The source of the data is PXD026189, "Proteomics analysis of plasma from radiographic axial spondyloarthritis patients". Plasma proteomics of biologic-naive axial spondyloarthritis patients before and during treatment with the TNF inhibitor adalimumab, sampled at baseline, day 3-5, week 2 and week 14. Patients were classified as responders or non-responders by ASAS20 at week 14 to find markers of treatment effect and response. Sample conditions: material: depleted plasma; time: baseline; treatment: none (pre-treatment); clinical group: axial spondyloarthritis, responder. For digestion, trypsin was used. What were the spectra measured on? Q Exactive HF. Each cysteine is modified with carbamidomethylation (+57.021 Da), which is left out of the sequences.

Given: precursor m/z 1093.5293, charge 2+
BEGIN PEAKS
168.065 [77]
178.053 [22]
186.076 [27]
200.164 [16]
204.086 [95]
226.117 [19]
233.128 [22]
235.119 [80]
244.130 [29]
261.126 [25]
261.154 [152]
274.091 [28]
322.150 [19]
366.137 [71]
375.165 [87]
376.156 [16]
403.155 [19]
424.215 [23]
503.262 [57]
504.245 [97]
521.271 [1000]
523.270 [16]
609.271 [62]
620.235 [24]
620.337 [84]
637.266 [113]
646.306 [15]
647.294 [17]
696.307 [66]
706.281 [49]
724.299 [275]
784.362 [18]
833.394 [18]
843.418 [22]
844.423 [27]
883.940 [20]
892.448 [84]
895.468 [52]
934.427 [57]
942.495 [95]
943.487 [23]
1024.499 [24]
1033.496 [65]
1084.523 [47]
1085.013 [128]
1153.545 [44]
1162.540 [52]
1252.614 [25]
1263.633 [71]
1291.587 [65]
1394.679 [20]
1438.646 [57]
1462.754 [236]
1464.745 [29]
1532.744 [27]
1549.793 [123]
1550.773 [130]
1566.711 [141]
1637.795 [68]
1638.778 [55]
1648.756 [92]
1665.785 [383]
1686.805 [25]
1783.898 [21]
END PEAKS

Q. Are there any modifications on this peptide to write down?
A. No modifications to list.

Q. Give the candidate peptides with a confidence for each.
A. SSNNPHSPIVEEFQVPYNK (confidence 99%)

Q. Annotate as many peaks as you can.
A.
- y4, 521.271
- b15, 1665.785
- b7, 724.299
- y12, 1462.754
- y2, 261.154
- b14, 1566.711
- parent-NH3++, 1085.013
- y13, 1549.793
- b6, 637.266
- y4-NH3, 504.245
- b15-NH3, 1648.756
- int(PYN), 375.165
- y5, 620.337
- y15++, 892.448
- int(PH), 235.119
- a7, 696.307
- b12, 1291.587
- b10, 1033.496
- a6, 609.271
- y4-H2O, 503.262
- b13, 1438.646
- b9, 934.427
- y7, 895.468
- b11, 1162.540
- b7-H2O, 706.281
- parent-H2O++, 1084.523
- y9, 1153.545
- y2-NH3, 244.130
- y13-NH3, 1532.744
- y10, 1252.614
- b6-NH3, 620.235
- y8, 1024.499
- y3, 424.215
- y15, 1783.898
- y15-NH3++, 883.940
- int(PHS), 322.150
- b4, 403.155
- b15++, 833.394
- b12++, 646.306

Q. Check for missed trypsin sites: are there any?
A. It has none.

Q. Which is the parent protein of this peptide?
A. Complement C1s subcomponent (C1S, P09871), residues 87 to 105.

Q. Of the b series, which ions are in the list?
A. b4, b6, b7, b9, b10, b11, b12, b13, b14 and b15.

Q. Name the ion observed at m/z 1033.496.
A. m/z 1033.496 represents b10, namely the first 10 residues (SSNNPHSPIV), charge 1+.